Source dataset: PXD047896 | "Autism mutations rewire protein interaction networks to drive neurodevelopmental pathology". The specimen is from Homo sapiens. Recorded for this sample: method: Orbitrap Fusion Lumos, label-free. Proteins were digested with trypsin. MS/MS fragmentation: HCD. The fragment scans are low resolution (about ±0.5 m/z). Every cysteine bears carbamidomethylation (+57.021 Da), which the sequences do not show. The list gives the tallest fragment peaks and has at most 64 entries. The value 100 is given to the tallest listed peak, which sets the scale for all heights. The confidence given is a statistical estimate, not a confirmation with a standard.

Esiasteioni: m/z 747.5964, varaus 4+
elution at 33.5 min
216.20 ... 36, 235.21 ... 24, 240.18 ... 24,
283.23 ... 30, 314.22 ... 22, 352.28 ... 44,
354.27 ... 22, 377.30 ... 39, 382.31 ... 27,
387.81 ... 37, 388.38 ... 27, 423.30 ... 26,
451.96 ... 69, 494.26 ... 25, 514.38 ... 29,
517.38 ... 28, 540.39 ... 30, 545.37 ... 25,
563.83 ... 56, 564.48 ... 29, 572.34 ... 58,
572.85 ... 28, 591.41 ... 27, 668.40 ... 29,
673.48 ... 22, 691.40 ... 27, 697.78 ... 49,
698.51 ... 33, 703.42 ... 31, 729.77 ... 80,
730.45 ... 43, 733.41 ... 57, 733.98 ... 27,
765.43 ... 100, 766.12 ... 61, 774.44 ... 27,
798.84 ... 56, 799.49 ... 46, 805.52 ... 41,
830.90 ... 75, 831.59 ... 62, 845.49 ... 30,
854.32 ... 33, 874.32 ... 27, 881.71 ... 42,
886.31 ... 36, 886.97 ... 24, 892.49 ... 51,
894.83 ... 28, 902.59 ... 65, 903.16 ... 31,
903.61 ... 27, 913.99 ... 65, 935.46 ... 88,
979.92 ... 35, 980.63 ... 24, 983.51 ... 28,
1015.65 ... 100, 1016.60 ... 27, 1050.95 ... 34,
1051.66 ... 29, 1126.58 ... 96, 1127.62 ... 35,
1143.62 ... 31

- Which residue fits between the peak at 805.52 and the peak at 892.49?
  The gap amounts to 86.97; the matching residue is serine (S) at residue mass 87.03.

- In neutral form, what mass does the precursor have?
  The neutral mass is 2986.356 Da, from (m/z − 1.00728) × 4.

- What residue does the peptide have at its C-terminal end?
  R, arginine.

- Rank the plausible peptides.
  LAPSFSFHAAGLQMAGQM(ox)PHSHQYSDR
Match confidence: almost certain

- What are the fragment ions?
  * 377.30 = y3
* 540.39 = y4
* 668.40 = y5
* 729.77 = b14(2+) or y12(2+)
* 765.43 = y13(2+) or b15(2+)
* 774.44 = b22(3+)
* 805.52 = y6
* 830.90 = y14(2+)
* 892.49 = y7
* 903.16 = y24(3+)
* 935.46 = y25(3+)
* 979.92 = y17(2+) or b19(2+)
* 1015.65 = y18(2+)
* 1050.95 = y19(2+)
* 1126.58 = y9
* 1127.62 = y9 13C

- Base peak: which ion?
  m/z 1015.65 is identified as y18(2+), representing the last 18 residues (AGLQMAGQMPHSHQYSDR), charge 2+.

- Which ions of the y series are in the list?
  y3, y4, y5, y6, y7, y9, y14, y18, y19, y24 and y25.